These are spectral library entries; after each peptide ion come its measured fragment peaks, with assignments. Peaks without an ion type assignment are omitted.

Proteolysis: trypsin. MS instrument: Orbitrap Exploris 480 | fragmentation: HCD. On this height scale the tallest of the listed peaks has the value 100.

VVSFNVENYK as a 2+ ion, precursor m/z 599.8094
102.055 10 E immonium
120.081 44 F immonium
129.102 49 y1-H2O
130.086 14 y1-NH3
136.075 40 Y immonium
147.113 28 y1
171.149 94 a2
199.144 33 b2
268.165 10 b3-H2O
424.219 13 y3
535.255 8 y4-H2O
553.260 14 y4
652.330 11 y5
766.372 21 y6
895.427 8 y7-H2O
913.439 13 y7
1000.468 100 y8
1099.537 10 y9
ID confidence: confident